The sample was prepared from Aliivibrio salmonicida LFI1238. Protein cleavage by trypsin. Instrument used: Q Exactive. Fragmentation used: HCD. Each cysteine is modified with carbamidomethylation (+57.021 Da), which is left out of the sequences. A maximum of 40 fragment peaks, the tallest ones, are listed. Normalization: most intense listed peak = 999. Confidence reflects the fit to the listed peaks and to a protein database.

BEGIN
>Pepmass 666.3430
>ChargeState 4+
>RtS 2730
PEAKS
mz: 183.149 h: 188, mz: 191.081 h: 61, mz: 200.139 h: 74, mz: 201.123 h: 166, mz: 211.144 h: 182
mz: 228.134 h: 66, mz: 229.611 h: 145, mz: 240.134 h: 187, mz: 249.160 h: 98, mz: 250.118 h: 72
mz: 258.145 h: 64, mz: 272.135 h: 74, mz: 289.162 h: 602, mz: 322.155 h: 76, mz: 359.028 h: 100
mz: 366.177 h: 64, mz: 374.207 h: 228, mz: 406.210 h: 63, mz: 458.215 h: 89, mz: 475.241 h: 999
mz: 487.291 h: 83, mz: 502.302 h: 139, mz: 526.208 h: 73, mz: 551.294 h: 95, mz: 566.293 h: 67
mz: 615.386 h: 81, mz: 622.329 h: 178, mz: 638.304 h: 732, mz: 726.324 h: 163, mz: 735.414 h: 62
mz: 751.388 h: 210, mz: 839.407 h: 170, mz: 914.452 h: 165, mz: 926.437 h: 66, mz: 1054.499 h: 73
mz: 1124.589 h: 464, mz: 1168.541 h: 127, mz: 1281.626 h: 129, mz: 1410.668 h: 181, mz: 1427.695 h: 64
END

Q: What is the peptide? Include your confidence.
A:
#1 SILDHCISQNIEKPIYLYWGGR - 99%

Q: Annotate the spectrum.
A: 289.162 [y3], 475.241 [y4], 638.304 [y5], 751.388 [y6], 914.452 [y7], 1124.589 [y9], 201.123 [b2], 566.293 [b5], 726.324 [b6], 839.407 [b7], 926.437 [b8], 1054.499 [b9], 1168.541 [b10], 1281.626 [b11], 1410.668 [b12], 272.135 [y3-NH3], 458.215 [y4-NH3], 229.611 [y4-NH3²⁺], 183.149 [int PI-CO], 200.139 [int NI-CO], 211.144 [int PI], 228.134 [int NI], 240.134 [int EK-H2O], 258.145 [int EK], 366.177 [int LDH], 374.207 [int PIY], 487.291 [int PIYL], 502.302 [int KPIY], 526.208 [int LDHC]

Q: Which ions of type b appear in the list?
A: b2, b5, b6, b7, b8, b9, b10, b11 and b12.

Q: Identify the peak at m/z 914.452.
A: The annotation at m/z 914.452 is y7, which stands for the last 7 residues (YLYWGGR), charge 1+.